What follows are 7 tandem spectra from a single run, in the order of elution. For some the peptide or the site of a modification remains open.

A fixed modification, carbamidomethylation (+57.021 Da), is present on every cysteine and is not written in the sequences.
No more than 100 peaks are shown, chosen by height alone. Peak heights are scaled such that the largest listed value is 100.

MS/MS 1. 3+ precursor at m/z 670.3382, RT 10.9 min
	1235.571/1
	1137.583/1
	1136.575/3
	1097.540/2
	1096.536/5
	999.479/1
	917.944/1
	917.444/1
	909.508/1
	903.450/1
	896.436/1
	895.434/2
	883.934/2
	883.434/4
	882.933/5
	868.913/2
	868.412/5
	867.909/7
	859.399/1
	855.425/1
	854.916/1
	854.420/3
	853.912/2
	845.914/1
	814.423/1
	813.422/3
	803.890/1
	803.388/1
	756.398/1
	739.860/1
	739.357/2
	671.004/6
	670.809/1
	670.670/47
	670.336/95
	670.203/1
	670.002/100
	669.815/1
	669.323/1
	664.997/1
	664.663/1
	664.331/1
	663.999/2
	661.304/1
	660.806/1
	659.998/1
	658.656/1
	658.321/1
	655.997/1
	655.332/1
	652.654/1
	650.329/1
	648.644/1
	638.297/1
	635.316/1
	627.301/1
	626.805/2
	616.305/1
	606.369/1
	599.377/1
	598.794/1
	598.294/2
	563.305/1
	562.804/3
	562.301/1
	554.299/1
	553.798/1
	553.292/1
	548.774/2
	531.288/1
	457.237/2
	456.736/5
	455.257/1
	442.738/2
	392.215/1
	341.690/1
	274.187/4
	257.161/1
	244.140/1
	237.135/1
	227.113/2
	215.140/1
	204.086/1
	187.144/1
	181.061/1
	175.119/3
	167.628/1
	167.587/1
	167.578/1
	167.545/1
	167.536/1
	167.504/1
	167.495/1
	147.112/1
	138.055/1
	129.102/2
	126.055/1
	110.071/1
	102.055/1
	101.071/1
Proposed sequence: SRGPAGRTEPGEGPQQEVR isolated at M+1
Posterior probability: 0.99
Next best: none in contention
Elemental formula: C81H134N30O30
Matched intensity: 90%
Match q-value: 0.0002
Protein match: Striated muscle preferentially expressed protein kinase (SPEG, Q15772)
Annotated peaks: 175.119 [y1 +R], 274.187 [y2 +V], 531.288 [y4 +QE], 756.398 [y6 +PQ], 813.422 [y7 +G], 999.479 [y9 +GE], 1096.536 [y10 +P], 548.774 [y10++], 854.420 [y16++], 882.933 [y17++ +G], 244.140 [b2 +SR], 341.690 [b7++], 392.215 [b8++ +T], 456.736 [b9++ +E], 598.294 [b12++ +PGE], 626.805 [b13++ +G], 739.357 [b15++ +PQ], 803.388 [b16++ +Q], 867.909 [b17++ +E], 917.444 [b18++ +V], 257.161 [y2-NH3], 845.914 [y16-NH3++], 227.113 [b2-NH3], 895.434 [b9-NH3], 1235.571 [b13-NH3], 859.399 [b17-NH3++], 663.999 [p-H2O+++], 670.002 [p+++], 101.071 [imm(Q)], 102.055 [imm(E)], 457.237 [b9++ isotope], 598.794 [b12++ isotope], 627.301 [b13++ isotope], 664.331 [p-H2O+++ isotope], 664.663 [p-H2O+++ 2nd isotope], 664.997 [p-H2O+++ 3rd isotope], 670.336 [p+++ isotope], 670.670 [p+++ 2nd isotope], 671.004 [p+++ 3rd isotope], 739.860 [b15++ isotope], 803.890 [b16++ isotope], 814.423 [y7 isotope], 854.916 [y16++ isotope], 868.412 [b17++ isotope], 868.913 [b17++ 2nd isotope], 883.434 [y17++ isotope], 883.934 [y17++ 2nd isotope], 896.436 [b9-NH3 isotope], 917.944 [b18++ isotope], 1097.540 [y10 isotope]

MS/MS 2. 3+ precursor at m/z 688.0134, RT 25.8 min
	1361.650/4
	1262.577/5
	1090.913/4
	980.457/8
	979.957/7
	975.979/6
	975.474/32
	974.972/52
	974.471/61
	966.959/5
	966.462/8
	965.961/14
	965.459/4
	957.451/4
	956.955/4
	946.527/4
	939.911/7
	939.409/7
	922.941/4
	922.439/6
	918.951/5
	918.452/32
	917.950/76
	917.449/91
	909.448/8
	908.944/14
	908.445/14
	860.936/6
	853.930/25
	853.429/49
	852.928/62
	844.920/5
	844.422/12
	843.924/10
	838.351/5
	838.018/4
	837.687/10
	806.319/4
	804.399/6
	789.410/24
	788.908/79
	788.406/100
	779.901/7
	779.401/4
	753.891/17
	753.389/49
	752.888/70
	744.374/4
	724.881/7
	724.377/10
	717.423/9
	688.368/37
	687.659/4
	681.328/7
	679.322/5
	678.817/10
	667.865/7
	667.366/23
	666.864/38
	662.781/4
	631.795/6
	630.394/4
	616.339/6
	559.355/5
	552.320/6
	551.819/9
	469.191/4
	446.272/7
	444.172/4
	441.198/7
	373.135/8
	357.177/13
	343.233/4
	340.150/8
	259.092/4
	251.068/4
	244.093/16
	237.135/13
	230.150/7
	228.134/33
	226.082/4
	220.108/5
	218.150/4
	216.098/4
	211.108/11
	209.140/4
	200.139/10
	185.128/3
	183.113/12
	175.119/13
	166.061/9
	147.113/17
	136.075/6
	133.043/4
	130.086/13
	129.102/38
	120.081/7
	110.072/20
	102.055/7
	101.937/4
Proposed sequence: INEEAGDTERTQSALALSR isolated at M+1
Posterior probability: 0.99
Next best: none in contention
Elemental formula: C83H141N27O34
Matched intensity: 78%
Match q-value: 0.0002
Protein match: Unconventional myosin-XVIIIb (MYO18B, Q8IUG5)
Annotated peaks: 175.119 [y1 +R], 446.272 [y4 +ALS], 559.355 [y5 +L], 630.394 [y6 +A], 717.423 [y7 +S], 946.527 [y9 +TQ], 551.819 [y10++ +R], 616.339 [y11++ +E], 666.864 [y12++ +T], 724.377 [y13++ +D], 752.888 [y14++ +G], 788.406 [y15++ +A], 852.928 [y16++ +E], 917.449 [y17++ +E], 974.471 [y18++ +N], 228.134 [b2 +IN], 357.177 [b3 +E], 744.374 [y14-NH3++], 779.401 [y15-H2O++], 779.901 [y15-NH3++], 843.924 [y16-H2O++], 844.422 [y16-NH3++], 908.445 [y17-H2O++], 965.459 [y18-H2O++], 965.961 [y18-NH3++], 211.108 [b2-NH3], 340.150 [b3-NH3], 469.191 [b4-NH3], 200.139 [a2], 185.128 [AL internal], 216.098 [QS internal], 226.082 [NE-H2O internal], 244.093 [NE internal], 259.092 [EE internal], 373.135 [NEE internal], 444.172 [NEEA internal], 102.055 [imm(E)], 552.320 [y10++ isotope], 667.366 [y12++ isotope], 667.865 [y12++ 2nd isotope], 724.881 [y13++ isotope], 753.389 [y14++ isotope], 753.891 [y14++ 2nd isotope], 788.908 [y15++ isotope], 789.410 [y15++ 2nd isotope], 844.920 [y16-NH3++ isotope], 853.429 [y16++ isotope], 853.930 [y16++ 2nd isotope], 908.944 [y17-H2O++ isotope], 909.448 [y17-H2O++ 2nd isotope], 917.950 [y17++ isotope], 918.452 [y17++ 2nd isotope], 918.951 [y17++ 3rd isotope], 966.462 [y18-NH3++ isotope], 966.959 [y18-NH3++ 2nd isotope], 974.972 [y18++ isotope], 975.474 [y18++ 2nd isotope], 975.979 [y18++ 3rd isotope]

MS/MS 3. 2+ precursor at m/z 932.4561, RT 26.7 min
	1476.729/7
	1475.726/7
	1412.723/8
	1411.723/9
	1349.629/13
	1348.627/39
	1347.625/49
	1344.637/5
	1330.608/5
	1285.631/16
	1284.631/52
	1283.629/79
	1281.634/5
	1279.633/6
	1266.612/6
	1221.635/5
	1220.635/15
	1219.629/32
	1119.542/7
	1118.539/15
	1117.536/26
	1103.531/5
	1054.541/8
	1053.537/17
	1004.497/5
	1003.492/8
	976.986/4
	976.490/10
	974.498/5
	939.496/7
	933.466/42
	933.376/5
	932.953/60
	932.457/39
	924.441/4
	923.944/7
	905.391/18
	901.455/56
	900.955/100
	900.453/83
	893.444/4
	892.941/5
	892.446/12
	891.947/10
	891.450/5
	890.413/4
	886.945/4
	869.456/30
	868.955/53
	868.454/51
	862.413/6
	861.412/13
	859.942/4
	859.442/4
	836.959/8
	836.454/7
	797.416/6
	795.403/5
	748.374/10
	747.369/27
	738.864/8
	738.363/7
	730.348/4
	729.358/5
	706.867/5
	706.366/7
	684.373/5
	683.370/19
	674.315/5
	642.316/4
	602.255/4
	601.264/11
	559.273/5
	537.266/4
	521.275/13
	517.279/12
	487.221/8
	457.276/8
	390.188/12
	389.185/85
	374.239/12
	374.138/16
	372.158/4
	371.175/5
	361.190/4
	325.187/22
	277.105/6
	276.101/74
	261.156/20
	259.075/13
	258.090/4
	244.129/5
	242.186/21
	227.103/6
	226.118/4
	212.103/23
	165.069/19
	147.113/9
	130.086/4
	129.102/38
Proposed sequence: MQLKPM(diox)EINPEM(ox)LNK
Posterior probability: 0.30
Next best: M(diox)QLKPMEINPEM(ox)LNK (prob. 0.05)
The fragments leave the site open.
Annotated peaks, assuming the first: 147.113 [y1 +K], 261.156 [y2 +N], 374.239 [y3 +L], 521.275 [y4 +M(ox)], 747.369 [y6 +PE], 861.412 [y7 +N], 974.498 [y8 +I], 1103.531 [y9 +E], 890.413 [b7], 1003.492 [b8 +I], 1117.536 [b9 +N], 559.273 [b9++], 129.102 [y1-H2O], 130.086 [y1-NH3], 244.129 [y2-NH3], 457.276 [y4-CH4SO], 683.370 [y6-CH4SO], 729.358 [y6-H2O], 730.348 [y6-NH3], 797.416 [y7-CH4SO], 862.413 [a7], 900.453 [p-CH4SO++], 923.944 [p-NH3++], 932.457 [p++], 684.373 [y6-CH4SO isotope], 748.374 [y6 isotope], 900.955 [p-CH4SO++ isotope], 901.455 [p-CH4SO++ 2nd isotope], 924.441 [p-NH3++ isotope], 932.953 [p++ isotope], 1004.497 [b8 isotope], 1118.539 [b9 isotope], 1119.542 [b9 2nd isotope]

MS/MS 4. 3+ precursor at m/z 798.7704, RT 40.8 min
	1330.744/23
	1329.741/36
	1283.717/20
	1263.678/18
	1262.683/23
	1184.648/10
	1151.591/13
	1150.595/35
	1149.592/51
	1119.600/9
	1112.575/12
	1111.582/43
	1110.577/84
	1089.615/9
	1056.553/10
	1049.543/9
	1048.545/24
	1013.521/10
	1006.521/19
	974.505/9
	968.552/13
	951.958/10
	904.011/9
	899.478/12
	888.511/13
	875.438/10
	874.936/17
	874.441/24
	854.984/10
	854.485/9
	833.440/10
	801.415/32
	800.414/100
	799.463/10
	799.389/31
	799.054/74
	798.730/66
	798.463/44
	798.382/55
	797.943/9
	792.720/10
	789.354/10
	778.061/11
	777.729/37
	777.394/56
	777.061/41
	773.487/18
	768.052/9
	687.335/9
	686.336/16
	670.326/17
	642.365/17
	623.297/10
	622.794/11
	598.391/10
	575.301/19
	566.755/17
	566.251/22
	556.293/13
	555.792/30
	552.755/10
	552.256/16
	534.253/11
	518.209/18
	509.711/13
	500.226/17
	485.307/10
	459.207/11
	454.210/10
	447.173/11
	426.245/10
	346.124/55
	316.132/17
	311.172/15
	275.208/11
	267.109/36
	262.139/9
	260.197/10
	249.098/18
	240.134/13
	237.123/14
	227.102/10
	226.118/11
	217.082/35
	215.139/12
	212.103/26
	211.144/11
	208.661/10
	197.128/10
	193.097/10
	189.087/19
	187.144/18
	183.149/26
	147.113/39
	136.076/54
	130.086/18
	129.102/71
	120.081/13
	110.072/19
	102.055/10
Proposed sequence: SEEIQVIKEKVPNVPQEALDK isolated at M+1
Posterior probability: 0.99
Next best: none in contention
Elemental formula: C105H177N27O36
Matched intensity: 35%
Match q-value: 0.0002
Protein match: von Willebrand factor A domain-containing protein 8 (VWA8, A3KMH1)
Annotated peaks: 147.113 [y1 +K], 262.139 [y2 +D], 575.301 [y5 +EAL], 800.414 [y7 +PQ], 899.478 [y8 +V], 1013.521 [y9 +N], 1110.577 [y10 +P], 555.792 [y10++], 854.485 [y15++], 904.011 [y16++ +V], 217.082 [b2 +SE], 346.124 [b3 +E], 459.207 [b4 +I], 686.336 [b6 +QV], 1056.553 [b9 +IKE], 1184.648 [b10 +K], 1283.717 [b11 +V], 642.365 [b11++], 129.102 [y1-H2O], 130.086 [y1-NH3], 189.087 [a2], 311.172 [VPN internal], 485.307 [KEKV internal], 102.055 [imm(E)], 556.293 [y10++ isotope], 687.335 [b6 isotope], 801.415 [y7 isotope], 854.984 [y15++ isotope], 1111.582 [y10 isotope]

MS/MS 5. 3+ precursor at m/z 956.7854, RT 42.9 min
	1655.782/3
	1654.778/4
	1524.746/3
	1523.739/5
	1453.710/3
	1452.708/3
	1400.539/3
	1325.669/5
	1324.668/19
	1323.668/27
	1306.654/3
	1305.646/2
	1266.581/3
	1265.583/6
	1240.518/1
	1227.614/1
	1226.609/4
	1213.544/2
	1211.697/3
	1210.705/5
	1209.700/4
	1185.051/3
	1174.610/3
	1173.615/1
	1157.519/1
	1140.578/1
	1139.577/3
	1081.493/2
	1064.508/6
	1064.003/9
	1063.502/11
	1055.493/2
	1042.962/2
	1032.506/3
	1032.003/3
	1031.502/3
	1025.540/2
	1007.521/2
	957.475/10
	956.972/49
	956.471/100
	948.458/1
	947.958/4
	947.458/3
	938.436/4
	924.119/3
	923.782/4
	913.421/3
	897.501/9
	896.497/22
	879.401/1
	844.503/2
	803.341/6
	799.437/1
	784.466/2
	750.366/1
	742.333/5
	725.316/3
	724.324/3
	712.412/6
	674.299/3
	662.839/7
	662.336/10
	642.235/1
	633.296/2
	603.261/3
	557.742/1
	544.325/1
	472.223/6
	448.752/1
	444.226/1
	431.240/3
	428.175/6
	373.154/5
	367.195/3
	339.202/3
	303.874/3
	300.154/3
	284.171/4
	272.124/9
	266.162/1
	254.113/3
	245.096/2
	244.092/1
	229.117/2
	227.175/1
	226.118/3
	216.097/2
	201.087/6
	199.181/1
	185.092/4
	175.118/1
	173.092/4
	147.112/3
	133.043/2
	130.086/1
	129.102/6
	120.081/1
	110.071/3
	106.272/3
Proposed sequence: EAALN(deam)NQPM(ox)QVMAEPSNEPSPALFHK isolated at M+1
Posterior probability: 0.35
Next best: EAALNN(deam)QPM(ox)QVMAEPSNEPSPALFHK isolated at M+1 (prob. 0.35); EAALNNQ(deam)PM(ox)QVMAEPSNEPSPALFHK isolated at M+1 (prob. 0.20)
Protein match: Histone-lysine N-methyltransferase SMYD1 (SMYD1, Q8NB12)
Annotated peaks, assuming the first: 147.112 [y1 +K], 284.171 [y2 +H], 431.240 [y3 +F], 544.325 [y4 +L], 712.412 [y6 +PA], 799.437 [y7 +S], 896.497 [y8 +P], 448.752 [y8++], 1025.540 [y9 +E], 1139.577 [y10 +N], 1226.609 [y11 +S], 1323.668 [y12 +P], 662.336 [y12++], 1452.708 [y13 +E], 1523.739 [y14 +A], 1654.778 [y15 +M], 1063.502 [y19++], 201.087 [b2 +EA], 272.124 [b3 +A], 742.333 [b7], 1213.544 [b11], 129.102 [y1-H2O], 130.086 [y1-NH3], 266.162 [y2-H2O], 1007.521 [y9-H2O], 1305.646 [y12-H2O], 1306.654 [y12-NH3], 1031.502 [y19-CH4SO++], 254.113 [b3-H2O], 367.195 [b4-H2O], 724.324 [b7-H2O], 725.316 [b7-NH3], 173.092 [a2], 185.092 [PS internal], 216.097 [NE-CO internal], 226.118 [QP internal], 229.117 [LN(deam) internal], 244.092 [NE internal], 245.096 [PM(ox) internal], 300.154 [ALN(deam) internal], 373.154 [QPM(ox) internal], 428.175 [EPSN internal], 472.223 [PM(ox)QV internal], 603.261 [PM(ox)QVM internal], 674.299 [PM(ox)QVMA internal], 110.071 [imm(H)], 120.081 [imm(F)], 662.839 [y12++ isotope], 897.501 [y8 isotope], 1032.003 [y19-CH4SO++ isotope], 1032.506 [y19-CH4SO++ 2nd isotope], 1064.003 [y19++ isotope], 1064.508 [y19++ 2nd isotope], 1140.578 [y10 isotope], 1227.614 [y11 isotope], 1324.668 [y12 isotope], 1325.669 [y12 2nd isotope], 1453.710 [y13 isotope], 1524.746 [y14 isotope], 1655.782 [y15 isotope]

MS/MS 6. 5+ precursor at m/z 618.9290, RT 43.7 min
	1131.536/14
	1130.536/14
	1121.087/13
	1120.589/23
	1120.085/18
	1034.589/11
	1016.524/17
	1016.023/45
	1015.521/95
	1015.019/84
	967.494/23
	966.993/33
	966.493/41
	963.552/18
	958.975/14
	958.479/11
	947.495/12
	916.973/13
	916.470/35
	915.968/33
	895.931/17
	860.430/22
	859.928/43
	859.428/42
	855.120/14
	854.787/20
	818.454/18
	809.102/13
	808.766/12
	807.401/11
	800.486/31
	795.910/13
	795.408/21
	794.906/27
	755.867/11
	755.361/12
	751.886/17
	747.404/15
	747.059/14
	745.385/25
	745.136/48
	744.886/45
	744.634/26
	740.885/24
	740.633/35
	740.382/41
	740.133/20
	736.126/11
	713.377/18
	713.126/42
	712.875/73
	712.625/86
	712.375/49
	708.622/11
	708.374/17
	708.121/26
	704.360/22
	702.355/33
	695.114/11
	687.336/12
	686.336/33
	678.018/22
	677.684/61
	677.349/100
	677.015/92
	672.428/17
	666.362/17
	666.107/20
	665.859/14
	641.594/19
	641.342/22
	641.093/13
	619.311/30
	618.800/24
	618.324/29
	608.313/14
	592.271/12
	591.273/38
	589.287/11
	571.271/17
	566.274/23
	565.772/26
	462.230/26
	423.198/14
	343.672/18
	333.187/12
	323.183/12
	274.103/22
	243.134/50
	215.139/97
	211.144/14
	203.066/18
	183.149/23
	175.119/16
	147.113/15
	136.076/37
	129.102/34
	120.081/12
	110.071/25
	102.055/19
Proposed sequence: LEADVHGKPLPTIEWLRGDKEIEESAR isolated at M+2
Posterior probability: 0.99
Next best: none in contention
Elemental formula: C136H218N38O44
Matched intensity: 48%
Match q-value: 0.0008
Protein match: Titin (TTN, Q8WZ42)
Annotated peaks: 175.119 [y1 +R], 333.187 [y3 +SA], 462.230 [y4 +E], 591.273 [y5 +E], 704.360 [y6 +I], 794.906 [y13++], 859.428 [y14++ +E], 915.968 [y15++ +I], 966.493 [y16++ +T], 1015.019 [y17++ +P], 677.015 [y17+++], 1120.085 [y19++ +PL], 747.059 [y19+++], 808.766 [y21+++ +GK], 243.134 [b2 +LE], 947.495 [b9], 215.139 [a2], 323.183 [HGK internal], 423.198 [ADVH internal], 102.055 [imm(E)], 110.071 [imm(H)], 592.271 [y5 isotope], 677.349 [y17+++ isotope], 677.684 [y17+++ 2nd isotope], 678.018 [y17+++ 3rd isotope], 795.408 [y13++ isotope], 795.910 [y13++ 2nd isotope], 809.102 [y21+++ isotope], 859.928 [y14++ isotope], 860.430 [y14++ 2nd isotope], 916.470 [y15++ isotope], 916.973 [y15++ 2nd isotope], 966.993 [y16++ isotope], 967.494 [y16++ 2nd isotope], 1015.521 [y17++ isotope], 1016.023 [y17++ 2nd isotope], 1016.524 [y17++ 3rd isotope], 1120.589 [y19++ isotope], 1121.087 [y19++ 2nd isotope]

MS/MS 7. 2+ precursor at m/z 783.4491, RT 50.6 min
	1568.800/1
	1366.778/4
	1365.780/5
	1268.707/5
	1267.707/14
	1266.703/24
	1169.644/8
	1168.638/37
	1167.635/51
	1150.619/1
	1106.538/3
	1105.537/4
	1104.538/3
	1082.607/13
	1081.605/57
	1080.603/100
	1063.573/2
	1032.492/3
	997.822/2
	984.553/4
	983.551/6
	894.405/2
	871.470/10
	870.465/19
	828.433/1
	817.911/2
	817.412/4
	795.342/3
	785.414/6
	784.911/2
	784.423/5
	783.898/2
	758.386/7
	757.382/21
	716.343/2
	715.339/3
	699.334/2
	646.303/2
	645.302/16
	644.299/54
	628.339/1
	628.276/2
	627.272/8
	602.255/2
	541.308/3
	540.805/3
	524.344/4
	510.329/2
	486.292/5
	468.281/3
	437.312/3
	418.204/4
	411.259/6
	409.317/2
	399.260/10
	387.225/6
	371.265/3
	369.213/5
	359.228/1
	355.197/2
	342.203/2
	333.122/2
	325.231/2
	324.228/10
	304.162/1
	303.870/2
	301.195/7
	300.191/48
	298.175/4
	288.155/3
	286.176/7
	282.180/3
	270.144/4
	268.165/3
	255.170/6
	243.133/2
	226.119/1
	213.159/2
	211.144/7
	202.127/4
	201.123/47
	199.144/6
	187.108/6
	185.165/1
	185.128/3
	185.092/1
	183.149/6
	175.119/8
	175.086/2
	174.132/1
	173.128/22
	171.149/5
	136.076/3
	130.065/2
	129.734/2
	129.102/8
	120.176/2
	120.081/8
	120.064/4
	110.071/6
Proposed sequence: SIVVSPILIPENQ(deam)R
Posterior probability: 0.95
Next best: none in contention
Elemental formula: C70H120N18O22
Mass error: +0.8 ppm
Matched intensity: 84%
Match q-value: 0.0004
Protein match: Cadherin-13 (CDH13, P55290)
Annotated peaks: 175.119 [y1 +R], 304.162 [y2 +Q(deam)], 418.204 [y3 +N], 644.299 [y5 +PE], 757.382 [y6 +I], 870.465 [y7 +L], 983.551 [y8 +I], 1080.603 [y9 +P], 540.805 [y9++], 1167.635 [y10 +S], 1266.703 [y11 +V], 1365.780 [y12 +V], 201.123 [b2 +SI], 300.191 [b3 +V], 399.260 [b4 +V], 486.292 [b5 +S], 627.272 [y5-NH3], 1063.573 [y9-NH3], 1150.619 [y10-NH3], 282.180 [b3-H2O], 468.281 [b5-H2O], 173.128 [a2], 371.265 [a4], 171.149 [VV-CO internal], 183.149 [PI-CO internal], 185.092 [SP internal], 185.165 [IV-CO internal], 187.108 [VS internal], 199.144 [VV internal], 211.144 [PI internal], 213.159 [IV internal], 268.165 [VVS-H2O internal], 286.176 [VVS internal], 298.175 [SPI internal], 324.228 [PIL internal], 411.259 [SPIL internal], 437.312 [PILI internal], 174.132 [a2 isotope], 202.127 [b2 isotope], 301.195 [b3 isotope], 325.231 [PIL internal isotope], 541.308 [y9++ isotope], 628.276 [y5-NH3 isotope], 645.302 [y5 isotope], 646.303 [y5 2nd isotope], 758.386 [y6 isotope], 871.470 [y7 isotope], 984.553 [y8 isotope], 1081.605 [y9 isotope], 1082.607 [y9 2nd isotope], 1168.638 [y10 isotope], 1169.644 [y10 2nd isotope], 1267.707 [y11 isotope], 1268.707 [y11 2nd isotope], 1366.778 [y12 isotope]

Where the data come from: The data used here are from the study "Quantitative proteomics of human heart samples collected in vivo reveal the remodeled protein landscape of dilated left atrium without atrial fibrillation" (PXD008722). This one is from Homo sapiens. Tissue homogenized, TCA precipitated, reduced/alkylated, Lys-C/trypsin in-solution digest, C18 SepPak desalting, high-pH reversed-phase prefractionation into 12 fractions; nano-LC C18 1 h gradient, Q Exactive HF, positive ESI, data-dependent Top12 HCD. Recorded for this sample: material: right atrium biopsy; clinical group: mitral valve regurgitation; fraction: 8. Protease: trypsin. The experiment used HCD for fragmentation.